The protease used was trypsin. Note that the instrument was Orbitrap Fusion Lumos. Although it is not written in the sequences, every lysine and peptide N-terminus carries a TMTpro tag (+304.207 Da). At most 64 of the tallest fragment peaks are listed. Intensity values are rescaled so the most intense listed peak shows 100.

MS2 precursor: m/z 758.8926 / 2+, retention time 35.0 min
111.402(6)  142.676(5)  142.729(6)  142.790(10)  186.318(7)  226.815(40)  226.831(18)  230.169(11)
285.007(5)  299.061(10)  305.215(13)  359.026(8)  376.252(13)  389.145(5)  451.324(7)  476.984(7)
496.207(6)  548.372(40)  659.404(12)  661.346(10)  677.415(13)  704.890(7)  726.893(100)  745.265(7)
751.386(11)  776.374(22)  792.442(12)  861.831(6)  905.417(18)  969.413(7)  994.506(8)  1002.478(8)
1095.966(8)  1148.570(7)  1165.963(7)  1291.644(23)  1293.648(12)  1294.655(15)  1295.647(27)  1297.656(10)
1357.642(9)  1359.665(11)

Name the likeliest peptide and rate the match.
AM(+15.99)SDDEPK (confidence 99%)

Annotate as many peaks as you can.
y1	451.324
y2	548.372
y3	677.415
y4	792.442
y6	994.506
b1	376.252
b6	969.413
y3-H2O	659.404
b4-CH4SO	661.346
b5-CH4SO	776.374
b6-CH4SO	905.417
precursor-CH4SO²⁺	726.893
tag ion	305.215

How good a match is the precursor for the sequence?
m/z calculated: 758.8941. Resulting error: -1.9 ppm.

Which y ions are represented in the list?
y1, y2, y3, y4 and y6.

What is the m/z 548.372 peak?
m/z 548.372 corresponds to y2, i.e. the last 2 residues (PK), charge 1+.